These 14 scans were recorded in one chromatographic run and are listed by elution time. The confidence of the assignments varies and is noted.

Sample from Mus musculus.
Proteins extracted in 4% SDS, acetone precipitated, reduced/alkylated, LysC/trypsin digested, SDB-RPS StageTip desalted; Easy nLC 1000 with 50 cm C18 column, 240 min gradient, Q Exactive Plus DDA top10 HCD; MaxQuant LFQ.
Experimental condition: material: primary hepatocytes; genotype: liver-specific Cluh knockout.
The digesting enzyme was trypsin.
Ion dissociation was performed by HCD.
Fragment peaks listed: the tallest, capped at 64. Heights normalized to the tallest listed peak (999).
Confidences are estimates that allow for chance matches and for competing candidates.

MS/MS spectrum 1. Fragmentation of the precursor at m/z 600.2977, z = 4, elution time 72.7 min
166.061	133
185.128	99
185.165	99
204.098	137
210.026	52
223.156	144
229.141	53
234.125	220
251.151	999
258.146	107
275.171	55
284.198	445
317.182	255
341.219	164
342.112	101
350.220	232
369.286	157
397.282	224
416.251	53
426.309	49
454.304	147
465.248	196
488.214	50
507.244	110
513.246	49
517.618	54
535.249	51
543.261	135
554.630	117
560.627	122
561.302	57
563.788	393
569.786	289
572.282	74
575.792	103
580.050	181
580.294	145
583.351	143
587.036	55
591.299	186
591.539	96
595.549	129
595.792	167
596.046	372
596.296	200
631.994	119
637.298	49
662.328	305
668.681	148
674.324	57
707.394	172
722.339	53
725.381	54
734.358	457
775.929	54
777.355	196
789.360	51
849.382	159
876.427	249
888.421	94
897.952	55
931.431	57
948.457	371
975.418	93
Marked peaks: {"y2": 275.17, "y12++": 707.39, "y13++": 775.93, "y13+++": 517.62, "y14+++": 560.63, "y15++": 897.95, "y16+++": 631.99, "y2-NH3": 258.15, "precursor-H2O++++": 595.79, "precursor-NH3++++": 596.05, "precursor-NH3++++ iso1": 596.30}
Proposed sequence: QTM[Oxidation]QVDEHARPQ[Deamidated]TTLEQLQK
Reliability: 15%
Close rivals: QTM[Oxidation]QVDEHARPQTTLEQ[Deamidated]LQK (10%)

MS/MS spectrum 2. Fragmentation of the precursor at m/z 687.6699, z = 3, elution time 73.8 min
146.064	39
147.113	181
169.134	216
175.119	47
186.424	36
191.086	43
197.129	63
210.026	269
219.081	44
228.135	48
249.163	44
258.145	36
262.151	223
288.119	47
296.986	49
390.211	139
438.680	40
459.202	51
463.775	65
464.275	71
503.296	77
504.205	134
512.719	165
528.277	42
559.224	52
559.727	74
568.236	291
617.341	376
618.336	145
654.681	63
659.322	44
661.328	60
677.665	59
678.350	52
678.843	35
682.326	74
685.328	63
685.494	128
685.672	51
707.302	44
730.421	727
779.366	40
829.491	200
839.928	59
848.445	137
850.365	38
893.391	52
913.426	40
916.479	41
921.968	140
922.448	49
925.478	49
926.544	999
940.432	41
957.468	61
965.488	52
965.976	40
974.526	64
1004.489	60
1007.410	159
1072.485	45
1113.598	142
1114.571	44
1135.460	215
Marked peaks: {"y1": 175.12, "y3": 390.21, "y4": 503.30, "y5": 617.34, "y6": 730.42, "y7": 829.49, "y8": 926.54, "y8++": 463.78, "y15++": 848.45, "y16++": 921.97, "y17++": 965.49, "b2": 219.08, "b6": 707.30, "b9": 1007.41, "b9++": 504.21, "b10": 1135.46, "b10++": 568.24, "y15-NH3++": 839.93, "b10-H2O++": 559.22, "b10-NH3++": 559.73, "a2": 191.09, "internal PV-CO": 169.13, "internal PV": 197.13, "internal LN": 228.14, "y8++ iso1": 464.28}
Proposed sequence: MSM[Oxidation]ANRGQN[Deamidated]QPVLNITNR
Reliability: 55%
Close rivals: MSM[Oxidation]ANRGQ[Deamidated]NQPVLNITNR (35%); MSM[Oxidation]AN[Deamidated]RGQNQPVLNITNR (5%)
Protein: Carbamoyl-phosphate synthase [ammonia], mitochondrial (Cps1, Q8C196)

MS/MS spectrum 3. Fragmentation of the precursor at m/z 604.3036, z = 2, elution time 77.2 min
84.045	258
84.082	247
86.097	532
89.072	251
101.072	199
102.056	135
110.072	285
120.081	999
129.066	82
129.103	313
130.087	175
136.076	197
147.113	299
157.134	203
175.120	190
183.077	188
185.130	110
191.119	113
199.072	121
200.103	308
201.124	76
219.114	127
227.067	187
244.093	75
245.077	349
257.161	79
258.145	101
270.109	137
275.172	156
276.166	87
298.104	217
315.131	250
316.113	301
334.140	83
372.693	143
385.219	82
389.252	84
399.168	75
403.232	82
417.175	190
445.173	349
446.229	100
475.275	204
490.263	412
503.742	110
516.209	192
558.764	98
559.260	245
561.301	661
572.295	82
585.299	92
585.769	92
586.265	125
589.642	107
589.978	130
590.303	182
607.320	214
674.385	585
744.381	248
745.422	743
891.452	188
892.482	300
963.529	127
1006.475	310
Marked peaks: {"y1": 147.11, "y2": 275.17, "y3": 403.23, "y4": 490.26, "y5": 561.30, "y6": 674.39, "y7": 745.42, "y9": 963.53, "b2": 245.08, "b3": 316.11, "y1-H2O": 129.10, "y1-NH3": 130.09, "y2-H2O": 257.16, "y2-NH3": 258.15, "y3-H2O": 385.22, "b2-H2O": 227.07, "b3-H2O": 298.10, "b4-H2O": 445.17, "b5-H2O": 516.21, "a1": 102.06, "internal AL-CO": 157.13, "internal AL": 185.13, "internal AF-CO": 191.12, "internal AF": 219.11, "internal DAF": 334.14, "Q-NH3 immonium": 84.05, "K-NH3 immonium": 84.08, "L/I immonium": 86.10, "Q immonium": 101.07, "F immonium": 120.08}
Proposed sequence: Q[Deamidated]DAFALASQQK
Reliability: 98%
Mods: deamidation on Q1; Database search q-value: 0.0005; Protein: 3-ketoacyl-CoA thiolase B, peroxisomal (Acaa1b, Q8VCH0)

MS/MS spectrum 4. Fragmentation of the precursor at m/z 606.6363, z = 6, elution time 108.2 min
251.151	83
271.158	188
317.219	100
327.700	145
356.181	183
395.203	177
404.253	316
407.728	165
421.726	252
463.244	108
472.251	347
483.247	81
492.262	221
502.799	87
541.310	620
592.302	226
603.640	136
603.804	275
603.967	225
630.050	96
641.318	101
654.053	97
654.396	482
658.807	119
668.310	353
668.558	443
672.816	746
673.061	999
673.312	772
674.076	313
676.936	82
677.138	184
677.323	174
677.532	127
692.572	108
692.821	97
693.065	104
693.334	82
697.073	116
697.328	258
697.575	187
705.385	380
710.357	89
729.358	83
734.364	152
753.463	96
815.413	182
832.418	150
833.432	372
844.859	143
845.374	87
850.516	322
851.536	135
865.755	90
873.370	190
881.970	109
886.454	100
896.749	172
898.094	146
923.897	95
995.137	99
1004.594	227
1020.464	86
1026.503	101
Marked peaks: {"y3": 317.22, "y4": 404.25, "y5": 541.31, "y5++": 271.16, "y6": 654.40, "y6++": 327.70, "y7": 753.46, "y8": 850.52, "y10": 1004.59, "y10++": 502.80, "y16++": 881.97, "y18++": 1026.50, "y23+++": 865.76, "y24+++": 898.09, "b5": 592.30, "b6": 705.39, "b7++": 421.73, "b8++": 472.25, "b23+++": 896.75, "b3-H2O": 356.18, "b8-H2O++": 463.24, "precursor-H2O^6": 603.64, "precursor-NH3^6": 603.80, "internal IHSG": 395.20, "precursor-NH3^6 iso1": 603.97}
Proposed sequence: HVHAFIHTPTGTHFC[Carbamidomethyl]EVEQMRN[Deamidated]GPPVIHSGIK
Reliability: 90%
Close rivals: HVHAFIHTPTGTHFC[Carbamidomethyl]EVEQ[Deamidated]MRNGPPVIHSGIK (5%)
Mods: carbamidomethylation on C15 and deamidation on N22; Protein: Uricase (Uox, P25688)

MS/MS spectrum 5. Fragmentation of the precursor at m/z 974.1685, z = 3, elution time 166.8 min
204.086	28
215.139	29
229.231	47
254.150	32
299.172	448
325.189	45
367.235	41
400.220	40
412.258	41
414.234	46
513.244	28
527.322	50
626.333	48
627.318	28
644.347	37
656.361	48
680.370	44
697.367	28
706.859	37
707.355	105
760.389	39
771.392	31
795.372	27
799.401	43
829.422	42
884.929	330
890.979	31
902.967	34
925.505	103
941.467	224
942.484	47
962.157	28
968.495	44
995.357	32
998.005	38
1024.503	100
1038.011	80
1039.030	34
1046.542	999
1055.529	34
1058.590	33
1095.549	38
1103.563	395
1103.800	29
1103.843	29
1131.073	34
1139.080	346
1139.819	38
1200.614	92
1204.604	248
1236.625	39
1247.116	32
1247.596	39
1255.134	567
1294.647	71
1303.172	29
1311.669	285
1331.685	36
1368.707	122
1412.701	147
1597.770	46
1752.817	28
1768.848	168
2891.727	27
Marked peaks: {"y4": 414.23, "y5": 527.32, "y6": 656.36, "y7": 771.39, "y11": 1200.61, "y13": 1412.70, "y13++": 706.86, "y16": 1597.77, "y16++": 799.40, "y18": 1768.85, "y18++": 884.93, "y19++": 941.47, "y20++": 998.01, "y21++": 1046.54, "y22++": 1103.56, "y23++": 1139.08, "y24++": 1204.60, "y25++": 1255.13, "y26++": 1311.67, "b3": 299.17, "b4": 412.26, "b6": 644.35, "b8": 829.42, "y21-NH3++": 1038.01, "y26-NH3++": 1303.17, "b6-H2O": 626.33, "b6-NH3": 627.32, "b7-H2O": 697.37, "precursor-NH3+++": 968.50, "internal LT": 215.14, "internal NPI": 325.19}
Proposed sequence: GQILTMANPIIGNGGAPDTTARDELGLN[Ammonia-loss]K
Reliability: 70%

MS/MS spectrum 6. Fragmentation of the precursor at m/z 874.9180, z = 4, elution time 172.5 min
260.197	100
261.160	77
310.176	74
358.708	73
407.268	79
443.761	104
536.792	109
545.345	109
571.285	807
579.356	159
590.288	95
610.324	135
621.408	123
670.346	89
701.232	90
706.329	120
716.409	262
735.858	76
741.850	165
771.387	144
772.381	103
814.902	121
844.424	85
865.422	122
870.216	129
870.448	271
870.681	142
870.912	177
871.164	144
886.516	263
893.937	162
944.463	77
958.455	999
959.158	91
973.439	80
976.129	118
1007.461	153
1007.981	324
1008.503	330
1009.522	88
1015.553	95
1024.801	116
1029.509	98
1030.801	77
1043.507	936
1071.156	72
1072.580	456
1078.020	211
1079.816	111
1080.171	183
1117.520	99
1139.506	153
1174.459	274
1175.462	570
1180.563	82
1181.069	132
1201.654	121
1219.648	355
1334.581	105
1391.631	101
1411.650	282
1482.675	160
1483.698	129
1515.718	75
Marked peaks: no ion series assigned
Proposed sequence: unidentified

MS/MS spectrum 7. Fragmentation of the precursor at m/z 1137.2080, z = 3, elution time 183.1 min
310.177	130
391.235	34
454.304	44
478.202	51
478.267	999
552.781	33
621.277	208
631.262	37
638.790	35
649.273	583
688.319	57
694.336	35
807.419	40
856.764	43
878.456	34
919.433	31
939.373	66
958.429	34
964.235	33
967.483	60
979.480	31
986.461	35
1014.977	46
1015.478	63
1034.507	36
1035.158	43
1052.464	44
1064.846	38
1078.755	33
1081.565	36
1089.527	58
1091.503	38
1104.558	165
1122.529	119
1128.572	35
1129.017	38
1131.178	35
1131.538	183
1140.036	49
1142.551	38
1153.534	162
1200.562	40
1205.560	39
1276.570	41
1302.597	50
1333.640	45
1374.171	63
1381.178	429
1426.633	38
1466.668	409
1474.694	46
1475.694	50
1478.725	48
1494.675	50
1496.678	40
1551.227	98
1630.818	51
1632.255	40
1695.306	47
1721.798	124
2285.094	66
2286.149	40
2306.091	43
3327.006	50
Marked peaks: no ion series assigned
Proposed sequence: unassigned

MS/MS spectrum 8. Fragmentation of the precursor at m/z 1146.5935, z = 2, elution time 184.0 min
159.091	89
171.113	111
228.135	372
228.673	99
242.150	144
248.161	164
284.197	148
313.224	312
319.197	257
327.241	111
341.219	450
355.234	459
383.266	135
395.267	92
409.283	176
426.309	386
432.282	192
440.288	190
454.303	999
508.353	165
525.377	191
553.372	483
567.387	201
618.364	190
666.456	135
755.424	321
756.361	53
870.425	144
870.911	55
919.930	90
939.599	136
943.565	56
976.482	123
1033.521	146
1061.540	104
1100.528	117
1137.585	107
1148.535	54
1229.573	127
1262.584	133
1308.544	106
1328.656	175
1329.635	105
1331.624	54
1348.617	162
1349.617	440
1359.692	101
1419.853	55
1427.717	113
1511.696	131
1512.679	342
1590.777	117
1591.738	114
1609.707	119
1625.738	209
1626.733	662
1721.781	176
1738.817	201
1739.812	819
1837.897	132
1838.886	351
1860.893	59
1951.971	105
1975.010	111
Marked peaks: {"y2": 248.16, "y3": 319.20, "y4": 432.28, "y5": 618.36, "y6": 755.42, "y8": 1033.52, "y9": 1148.54, "y10": 1262.58, "y11": 1349.62, "y12": 1512.68, "y13": 1626.73, "y14": 1739.81, "y15": 1838.89, "y16": 1951.97, "y16++": 976.48, "y18++": 1061.54, "b2": 171.11, "b3": 228.14, "b4": 341.22, "b5": 454.30, "b6": 553.37, "b7": 666.46, "b9": 943.57, "b16": 1860.89, "y13-NH3": 1609.71, "y14-H2O": 1721.78, "a4": 313.22, "a5": 426.31, "a6": 525.38, "precursor-H2O++": 1137.59, "internal AGL": 242.15, "internal GLL": 284.20, "internal AGLL": 355.23, "internal GLLV": 383.27, "internal LVLN": 440.29, "W immonium": 159.09}
Proposed sequence: VAGLLVLNYSNDYN[Deamidated]HWLATK
Reliability: 98%
Mods: deamidation on N14; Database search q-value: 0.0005; Protein: Carbamoyl-phosphate synthase [ammonia], mitochondrial (Cps1, Q8C196)

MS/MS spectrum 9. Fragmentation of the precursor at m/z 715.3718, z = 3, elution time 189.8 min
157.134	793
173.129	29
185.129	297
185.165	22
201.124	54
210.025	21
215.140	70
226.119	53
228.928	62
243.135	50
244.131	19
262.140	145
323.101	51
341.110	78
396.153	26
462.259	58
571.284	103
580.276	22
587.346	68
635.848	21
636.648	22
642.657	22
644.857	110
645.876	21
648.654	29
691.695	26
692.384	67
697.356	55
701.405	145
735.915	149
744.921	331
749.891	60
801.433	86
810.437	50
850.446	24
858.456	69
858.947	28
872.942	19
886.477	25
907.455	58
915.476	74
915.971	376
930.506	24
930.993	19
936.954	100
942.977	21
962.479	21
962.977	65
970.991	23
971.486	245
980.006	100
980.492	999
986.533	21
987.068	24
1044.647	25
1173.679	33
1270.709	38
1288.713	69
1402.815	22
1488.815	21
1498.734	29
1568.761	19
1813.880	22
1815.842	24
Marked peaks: {"y2": 262.14, "y4": 462.26, "y9": 1044.65, "y10": 1173.68, "y10++": 587.35, "y11": 1288.71, "y11++": 644.86, "y12++": 701.41, "y13": 1488.82, "y13++": 744.92, "y14++": 810.44, "y15++": 858.95, "y16++": 915.97, "y17++": 980.49, "y18+++": 691.70, "b2": 185.13, "y2-H2O": 244.13, "y11-H2O": 1270.71, "y11-H2O++": 635.85, "y12-H2O++": 692.38, "y13-H2O++": 735.92, "y14-H2O++": 801.43, "y15-NH3++": 850.45, "y16-NH3": 1813.88, "y16-NH3++": 907.46, "y17-H2O++": 971.49, "a2": 157.13, "internal SL-CO": 173.13, "internal SL": 201.12, "internal LT": 215.14, "internal LE": 243.14, "internal ENN[Ammonia-loss]-H2O": 323.10, "internal ENN[Ammonia-loss]": 341.11}
Proposed sequence: ALENN[Ammonia-loss]MSLDEIVRLTSIDK
Reliability: 70%

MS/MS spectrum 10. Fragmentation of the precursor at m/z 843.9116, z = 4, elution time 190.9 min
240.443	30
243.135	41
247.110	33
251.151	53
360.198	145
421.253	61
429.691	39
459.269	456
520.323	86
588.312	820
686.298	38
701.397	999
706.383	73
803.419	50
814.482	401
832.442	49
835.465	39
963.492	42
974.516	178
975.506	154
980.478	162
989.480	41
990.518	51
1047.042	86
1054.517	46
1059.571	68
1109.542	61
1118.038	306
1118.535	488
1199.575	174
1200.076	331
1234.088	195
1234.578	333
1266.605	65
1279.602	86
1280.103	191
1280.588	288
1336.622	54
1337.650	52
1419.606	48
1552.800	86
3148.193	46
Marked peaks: {"y3": 360.20, "y4": 459.27, "y5": 588.31, "y6": 701.40, "y7": 814.48, "y8": 974.52, "y10": 1266.61, "b2": 251.15, "b4": 421.25, "b5": 520.32, "b7": 706.38, "b9": 980.48, "b14": 1552.80, "b20++": 1118.04, "b21++": 1199.58, "b22++": 1279.60, "b20-NH3++": 1109.54, "internal IE": 243.14, "b20++ iso1": 1118.54, "b21++ iso1": 1200.08, "b22++ iso1": 1280.10}
Proposed sequence: HLGIVGEC[Carbamidomethyl]NIQFALHPTSMEYC[Carbamidomethyl]IIEVNAR as its M+1 isotope
Reliability: 30%
Close rivals: HLGIVGEC[Carbamidomethyl]NIQ[Deamidated]FALHPTSMEYC[Carbamidomethyl]IIEVNAR (25%)

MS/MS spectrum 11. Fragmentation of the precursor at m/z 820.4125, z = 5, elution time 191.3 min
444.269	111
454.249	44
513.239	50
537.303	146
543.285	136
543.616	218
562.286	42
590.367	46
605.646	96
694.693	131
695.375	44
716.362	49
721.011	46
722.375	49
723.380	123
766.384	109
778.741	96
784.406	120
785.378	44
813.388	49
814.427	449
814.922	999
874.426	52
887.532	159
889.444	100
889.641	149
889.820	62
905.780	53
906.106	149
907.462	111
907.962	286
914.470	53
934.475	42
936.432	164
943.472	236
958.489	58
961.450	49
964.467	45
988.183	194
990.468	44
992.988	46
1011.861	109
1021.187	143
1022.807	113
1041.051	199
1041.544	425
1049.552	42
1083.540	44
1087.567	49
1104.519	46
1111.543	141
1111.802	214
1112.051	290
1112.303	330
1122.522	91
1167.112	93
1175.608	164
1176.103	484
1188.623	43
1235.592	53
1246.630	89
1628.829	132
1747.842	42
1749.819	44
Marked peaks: {"y5": 590.37, "y8": 887.53, "y8++": 444.27, "y14++": 766.38, "y15": 1628.83, "y15++": 814.92, "y15+++": 543.62, "y16++": 907.96, "y16+++": 605.65, "y17++": 943.47, "y19++": 1041.54, "y19+++": 694.69, "y22++": 1176.10, "y22+++": 784.41, "b5": 562.29, "b9": 936.43, "b10": 1122.52, "b11": 1235.59, "b16": 1747.84, "y17-H2O++": 934.48, "y20-NH3++": 1083.54, "y22-H2O++": 1167.11, "b7-H2O": 716.36, "b10-H2O": 1104.52, "internal PVAW": 454.25, "internal PATPVA": 537.30}
Proposed sequence: LFATEATSDWLNANNVPATPVAWPSQEGQ[Deamidated]NPSLSSIRK
Reliability: 30%
Close rivals: LFATEATSDWLNANNVPATPVAWPSQEGQN[Deamidated]PSLSSIRK (30%); LFATEATSDWLNANNVPATPVAWPSQ[Deamidated]EGQNPSLSSIRK (30%)
Protein: Carbamoyl-phosphate synthase [ammonia], mitochondrial (Cps1, Q8C196)

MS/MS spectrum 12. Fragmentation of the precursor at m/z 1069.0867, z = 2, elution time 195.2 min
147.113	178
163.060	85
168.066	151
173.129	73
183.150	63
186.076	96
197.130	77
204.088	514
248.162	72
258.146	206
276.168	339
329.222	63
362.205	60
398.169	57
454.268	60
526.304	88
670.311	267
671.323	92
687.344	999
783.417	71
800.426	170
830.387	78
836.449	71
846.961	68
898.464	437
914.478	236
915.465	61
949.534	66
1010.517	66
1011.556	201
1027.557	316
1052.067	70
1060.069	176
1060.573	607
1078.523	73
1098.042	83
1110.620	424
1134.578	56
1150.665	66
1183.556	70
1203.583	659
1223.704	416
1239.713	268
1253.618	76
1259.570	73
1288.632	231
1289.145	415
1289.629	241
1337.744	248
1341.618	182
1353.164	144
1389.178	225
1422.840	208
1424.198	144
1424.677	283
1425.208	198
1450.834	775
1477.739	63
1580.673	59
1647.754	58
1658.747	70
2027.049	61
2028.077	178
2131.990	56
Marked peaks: {"y1": 147.11, "y2": 248.16, "y3": 362.21, "y6": 687.34, "y7": 800.43, "y8": 914.48, "y9": 1027.56, "y11": 1239.71, "b4": 526.30, "b8": 898.46, "b9": 1011.56, "b10": 1110.62, "b11": 1223.70, "b12": 1337.74, "b13": 1450.83, "y6-NH3": 670.31, "y9-NH3": 1010.52, "a13": 1422.84, "precursor-H2O++": 1060.07, "precursor-NH3++": 1060.57, "internal GSI": 258.15}
Proposed sequence: [Formyl]-LIRDGSIDLVINLPNNNTK
Reliability: 80%

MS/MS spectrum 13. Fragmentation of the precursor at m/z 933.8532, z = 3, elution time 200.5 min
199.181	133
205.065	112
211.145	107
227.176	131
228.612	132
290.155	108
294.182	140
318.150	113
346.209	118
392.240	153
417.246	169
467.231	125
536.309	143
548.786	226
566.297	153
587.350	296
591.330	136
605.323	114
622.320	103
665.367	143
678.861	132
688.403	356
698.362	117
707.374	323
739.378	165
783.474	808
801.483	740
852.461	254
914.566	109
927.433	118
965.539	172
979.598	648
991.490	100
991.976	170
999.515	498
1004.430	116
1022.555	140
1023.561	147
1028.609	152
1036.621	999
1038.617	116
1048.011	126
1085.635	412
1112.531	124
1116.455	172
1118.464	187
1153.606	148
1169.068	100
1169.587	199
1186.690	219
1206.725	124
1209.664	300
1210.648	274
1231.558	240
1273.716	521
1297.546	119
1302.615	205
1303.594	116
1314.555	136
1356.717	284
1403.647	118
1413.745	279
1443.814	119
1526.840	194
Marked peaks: {"y4": 346.21, "y5": 417.25, "y7": 587.35, "y7++": 294.18, "y8": 688.40, "y9": 801.48, "y10": 914.57, "y11": 1028.61, "y12": 1085.64, "y13": 1186.69, "y14": 1273.72, "y16": 1443.81, "y20++": 965.54, "b2": 227.18, "b8": 999.52, "b9++": 548.79, "b10": 1209.66, "b10++": 605.32, "b11": 1356.72, "b11++": 678.86, "b12": 1413.75, "b12++": 707.37, "b13": 1526.84, "y9-H2O": 783.47, "y9-H2O++": 392.24, "b7-H2O": 852.46, "b12-H2O++": 698.36, "a2": 199.18, "internal PL": 211.15}
Proposed sequence: ILESDRK[Formyl]EPLFGISTGNIITGLAAGAK
Reliability: 60%
Close rivals: ILES[Formyl]DRKEPLFGISTGNIITGLAAGAK (25%)
Protein: Carbamoyl-phosphate synthase [ammonia], mitochondrial (Cps1, Q8C196)

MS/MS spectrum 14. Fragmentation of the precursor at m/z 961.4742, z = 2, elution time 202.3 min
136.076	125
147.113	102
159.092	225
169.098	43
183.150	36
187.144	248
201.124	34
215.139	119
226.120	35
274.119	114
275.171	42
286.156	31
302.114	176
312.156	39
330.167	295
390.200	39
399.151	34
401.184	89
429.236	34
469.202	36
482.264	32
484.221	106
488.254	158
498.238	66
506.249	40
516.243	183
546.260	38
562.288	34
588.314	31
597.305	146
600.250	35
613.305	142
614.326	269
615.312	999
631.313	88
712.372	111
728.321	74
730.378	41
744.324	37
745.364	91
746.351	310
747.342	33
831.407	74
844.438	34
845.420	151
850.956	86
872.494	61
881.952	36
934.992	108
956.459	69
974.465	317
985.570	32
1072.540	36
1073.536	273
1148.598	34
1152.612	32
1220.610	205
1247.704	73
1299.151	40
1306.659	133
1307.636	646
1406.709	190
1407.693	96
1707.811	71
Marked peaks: {"y1": 147.11, "y2": 275.17, "y3": 390.20, "y6": 746.35, "y7": 845.42, "y8": 974.47, "y9": 1073.54, "y10": 1220.61, "y12": 1406.71, "y14": 1707.81, "b2": 215.14, "b3": 330.17, "b4": 516.24, "b5": 615.31, "b11": 1307.64, "y8-H2O": 956.46, "b3-H2O": 312.16, "b4-H2O": 498.24, "b5-H2O": 597.31, "b7-H2O": 831.41, "a2": 187.14, "a4": 488.25, "internal PQ": 226.12, "internal DW-CO": 274.12, "internal WV": 286.16, "internal DW": 302.11, "internal DWV": 401.18, "internal PQN[Deamidated]Q": 469.20, "W immonium": 159.09}
Proposed sequence: TIDWVSFVEVMPQN[Deamidated]QK
Reliability: 85%
Close rivals: TIDWVSFVEVMPQ[Deamidated]NQK (10%); TIDWVSFVEVMPQNQ[Deamidated]K (5%)
Mods: deamidation on N14; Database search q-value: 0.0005; Protein: ATP synthase peripheral stalk subunit d, mitochondrial (Atp5pd, Q9DCX2)